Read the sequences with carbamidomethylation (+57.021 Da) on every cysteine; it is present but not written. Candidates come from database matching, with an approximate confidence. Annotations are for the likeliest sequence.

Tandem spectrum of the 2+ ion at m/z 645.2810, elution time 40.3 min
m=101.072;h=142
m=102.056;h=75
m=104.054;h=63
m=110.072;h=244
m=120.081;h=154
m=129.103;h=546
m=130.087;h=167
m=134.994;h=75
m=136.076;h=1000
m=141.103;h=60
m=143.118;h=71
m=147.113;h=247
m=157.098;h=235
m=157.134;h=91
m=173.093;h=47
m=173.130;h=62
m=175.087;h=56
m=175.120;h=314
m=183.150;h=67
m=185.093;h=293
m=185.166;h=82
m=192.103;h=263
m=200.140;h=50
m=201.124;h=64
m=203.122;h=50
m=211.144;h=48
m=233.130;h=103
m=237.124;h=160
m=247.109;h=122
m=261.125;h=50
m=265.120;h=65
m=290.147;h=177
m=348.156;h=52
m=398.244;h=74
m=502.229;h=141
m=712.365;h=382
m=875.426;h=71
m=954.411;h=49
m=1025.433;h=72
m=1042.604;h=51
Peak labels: 147.11 [y1], 954.41 [y8], 1025.43 [y9], 265.12 [b2], 129.10 [y1-18], 130.09 [y1-17], 261.13 [y2-17], 247.11 [b2-18], 237.12 [a2], 102.06 [Imm-E], 104.05 [Imm-M], 120.08 [Imm-F], 136.08 [Imm-Y]
Possible identities:
- YTAGNENDFMK (75%)
- another sequence or form (25%)
Precursor neutral mass: 1288.547 Da

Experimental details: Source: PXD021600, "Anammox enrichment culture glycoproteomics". The study's record names Candidatus Kuenenia stuttgartensis and Candidatus Brocadia sapporoensis. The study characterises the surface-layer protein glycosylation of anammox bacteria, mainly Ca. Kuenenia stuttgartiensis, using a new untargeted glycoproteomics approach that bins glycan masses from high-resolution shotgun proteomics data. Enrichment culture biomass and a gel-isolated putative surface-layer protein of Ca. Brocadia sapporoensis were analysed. Enzyme used for proteolysis: trypsin. Spectra were acquired by HCD fragmentation; the instrument was Q Exactive.